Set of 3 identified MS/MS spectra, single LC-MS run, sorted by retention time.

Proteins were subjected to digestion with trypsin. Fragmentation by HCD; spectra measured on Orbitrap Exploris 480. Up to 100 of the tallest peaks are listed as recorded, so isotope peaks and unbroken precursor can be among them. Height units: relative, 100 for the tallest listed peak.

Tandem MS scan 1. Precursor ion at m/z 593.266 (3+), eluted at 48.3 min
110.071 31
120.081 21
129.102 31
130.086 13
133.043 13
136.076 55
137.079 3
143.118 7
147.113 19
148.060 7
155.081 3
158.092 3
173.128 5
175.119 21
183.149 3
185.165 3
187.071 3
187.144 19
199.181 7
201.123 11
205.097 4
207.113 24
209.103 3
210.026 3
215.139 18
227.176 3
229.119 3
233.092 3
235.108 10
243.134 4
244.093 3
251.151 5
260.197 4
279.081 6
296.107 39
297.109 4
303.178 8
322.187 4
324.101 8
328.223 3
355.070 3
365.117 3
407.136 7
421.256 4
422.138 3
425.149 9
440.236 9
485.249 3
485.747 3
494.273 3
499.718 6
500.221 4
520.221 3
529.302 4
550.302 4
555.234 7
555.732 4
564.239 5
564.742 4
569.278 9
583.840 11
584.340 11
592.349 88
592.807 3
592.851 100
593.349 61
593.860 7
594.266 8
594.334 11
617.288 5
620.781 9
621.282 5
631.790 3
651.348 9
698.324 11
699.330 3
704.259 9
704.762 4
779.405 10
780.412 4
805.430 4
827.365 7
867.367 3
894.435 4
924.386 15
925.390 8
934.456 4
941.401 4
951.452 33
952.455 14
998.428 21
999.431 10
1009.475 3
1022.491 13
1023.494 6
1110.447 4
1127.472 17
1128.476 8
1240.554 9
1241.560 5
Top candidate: C[+57.0215]YTLLEGNEEEHQR, probability 99%
Explained intensity: 41%
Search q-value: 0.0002
Assignments: 136.076 Imm-Y | 296.107 a2 | 110.071 Imm-H | 175.119 y1 | 998.428 y8 | 187.144 int. TL-CO | 215.139 int. TL | 1127.472 y9 | 924.386 y7-NH3 | 133.043 a1 | 698.324 y5 | 999.431 y8 isotope | 425.149 b3 | 440.236 y3 | 569.278 y4 | 620.781 y10(2+) | 1240.554 y10 | 303.178 y2 | 925.390 y7-NH3 isotope | 324.101 b2 | 1128.476 y9 isotope | 199.181 int. LL-CO | 827.365 y6 | 555.234 y9-H2O(2+) | 407.136 b3-H2O | 499.718 y8(2+) | 1241.560 y10 isotope | 564.239 y9(2+) | 621.282 y10(2+) isotope | 297.109 a2 isotope | 941.401 y7 | 243.134 int. LE | 500.221 y8(2+) isotope | 1110.447 y9-NH3 | 564.742 y9(2+) isotope | 555.732 y9-H2O(2+) isotope | 137.079 Imm-Y isotope | 520.221 b4-H2O | 699.330 y5 isotope | 158.092 y1-NH3 | 187.071 int. EG | 244.093 int. NE | 227.176 int. LL | 328.223 int. TLL
Likely co-fragmented peptide: YAGDQTEVFR (2+, m/z 593.28): 235.108 b2 | 322.187 y2 | 421.256 y3 | 550.302 y4 | 651.348 y5 | 779.405 y6 | 894.435 y7 | 951.452 y8 | 1022.491 y9

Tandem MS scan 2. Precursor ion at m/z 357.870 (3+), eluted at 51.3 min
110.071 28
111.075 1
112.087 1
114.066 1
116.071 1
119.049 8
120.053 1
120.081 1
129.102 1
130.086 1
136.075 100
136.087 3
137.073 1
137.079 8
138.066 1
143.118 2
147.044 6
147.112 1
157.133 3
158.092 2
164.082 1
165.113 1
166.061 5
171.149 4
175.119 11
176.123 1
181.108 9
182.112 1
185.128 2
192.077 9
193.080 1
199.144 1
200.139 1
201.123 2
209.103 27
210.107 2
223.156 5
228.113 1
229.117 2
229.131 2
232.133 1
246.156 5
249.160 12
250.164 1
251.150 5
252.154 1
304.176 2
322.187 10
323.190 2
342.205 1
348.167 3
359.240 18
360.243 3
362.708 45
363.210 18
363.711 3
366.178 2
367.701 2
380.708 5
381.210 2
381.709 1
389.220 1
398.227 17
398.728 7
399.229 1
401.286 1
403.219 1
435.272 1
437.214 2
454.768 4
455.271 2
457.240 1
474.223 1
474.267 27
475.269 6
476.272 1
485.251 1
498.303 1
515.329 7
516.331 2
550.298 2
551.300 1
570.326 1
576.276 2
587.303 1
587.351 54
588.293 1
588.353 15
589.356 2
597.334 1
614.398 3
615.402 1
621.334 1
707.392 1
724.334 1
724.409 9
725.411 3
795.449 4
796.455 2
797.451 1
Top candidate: YIAHLDLAR, probability 99%
Explained intensity: 81%
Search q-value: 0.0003
Assignments: 136.075 Imm-Y | 587.351 y5 | 362.708 y6(2+) | 110.071 Imm-H | 209.103 int. AH | 474.267 y4 | 363.210 y6(2+) isotope | 398.227 y7(2+) | 588.353 y5 isotope | 249.160 a2 | 175.119 y1 | 322.187 int. IAH | 181.108 int. AH-CO | 724.409 y6 | 137.079 Imm-Y isotope | 398.728 y7(2+) isotope | 475.269 y4 isotope | 246.156 y2 | 223.156 int. HL-CO | 251.150 int. HL | 454.768 y8(2+) | 795.449 y7 | 157.133 int. IA-CO | 363.711 y6(2+) 2nd isotope | 725.411 y6 isotope | 229.131 y2-NH3 | 455.271 y8(2+) isotope | 589.356 y5 2nd isotope | 185.128 int. IA | 158.092 y1-NH3 | 210.107 int. AH isotope | 796.455 y7 isotope | 437.214 int. AHLD | 366.178 int. HLD | 323.190 int. IAH isotope | 229.117 int. LD | 201.123 int. LD-CO | 457.240 y4-NH3 | 111.075 Imm-H isotope | 250.164 a2 isotope | 399.229 y7(2+) 2nd isotope | 342.205 int. LDL | 570.326 y5-NH3 | 389.220 y7-H2O(2+) | 176.123 y1 isotope | 112.087 Imm-R-NH3 | 485.251 b4 | 182.112 int. AH-CO isotope | 476.272 y4 2nd isotope | 797.451 y7 2nd isotope | 252.154 int. HL isotope | 435.272 int. IAHL

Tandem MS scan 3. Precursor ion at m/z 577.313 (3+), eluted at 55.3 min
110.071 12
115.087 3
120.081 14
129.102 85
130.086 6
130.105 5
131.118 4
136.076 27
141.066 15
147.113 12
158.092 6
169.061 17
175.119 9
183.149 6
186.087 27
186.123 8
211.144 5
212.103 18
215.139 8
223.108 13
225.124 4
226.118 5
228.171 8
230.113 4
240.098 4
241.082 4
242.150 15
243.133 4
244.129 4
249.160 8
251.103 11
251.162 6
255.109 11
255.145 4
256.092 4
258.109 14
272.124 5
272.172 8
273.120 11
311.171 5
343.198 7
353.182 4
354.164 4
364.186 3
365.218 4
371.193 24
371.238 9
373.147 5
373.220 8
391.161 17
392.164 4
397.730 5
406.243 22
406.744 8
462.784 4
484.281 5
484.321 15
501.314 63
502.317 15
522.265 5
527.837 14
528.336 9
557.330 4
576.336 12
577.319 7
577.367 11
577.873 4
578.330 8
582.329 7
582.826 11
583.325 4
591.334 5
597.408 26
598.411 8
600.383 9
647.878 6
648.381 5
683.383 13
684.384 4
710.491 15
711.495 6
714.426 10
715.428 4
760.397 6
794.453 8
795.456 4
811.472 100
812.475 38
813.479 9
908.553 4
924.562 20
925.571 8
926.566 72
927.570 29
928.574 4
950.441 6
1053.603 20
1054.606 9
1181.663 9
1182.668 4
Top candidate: ANSYLQELPNVPTRK, probability 99%
Explained intensity: 63%
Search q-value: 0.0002
Assignments: 811.472 y7 | 129.102 y1-H2O | 501.314 y4 | 812.475 y7 isotope | 186.087 b2 | 136.076 Imm-Y | 371.193 int. LQE | 406.243 y7(2+) | 1053.603 y9 | 924.562 y8 | 212.103 int. PN | 169.061 b2-NH3 | 502.317 y4 isotope | 242.150 int. LQ | 258.109 int. QE | 223.108 int. SY-CO | 147.113 y1 | 251.103 int. SY | 255.109 b3-H2O | 273.120 b3 | 582.826 y10-NH3(2+) | 714.426 y6 | 1054.606 y9 isotope | 600.383 y5 | 813.479 y7 2nd isotope | 1181.663 y10 | 794.453 y7-NH3 | 406.744 y7(2+) isotope | 925.571 y8 isotope | 215.139 int. EL-CO | 582.329 y10-H2O(2+) | 183.149 int. LP-CO | 647.878 y11(2+) | 251.162 y4(2+) | 130.086 y1-NH3 | 158.092 a2 | 311.171 int. PNV | 397.730 y7-NH3(2+) | 648.381 y11(2+) isotope | 591.334 y10(2+) | 130.105 y1-H2O isotope | 211.144 int. LP | 462.784 y8(2+) | 243.133 int. EL | 256.092 b3-NH3 | 583.325 y10-NH3(2+) isotope | 230.113 int. QE-CO | 715.428 y6 isotope | 240.098 int. QE-H2O | 795.456 y7-NH3 isotope | 225.124 int. EL-H2O | 1182.668 y10 isotope | 353.182 int. LQE-H2O | 364.186 int. SYL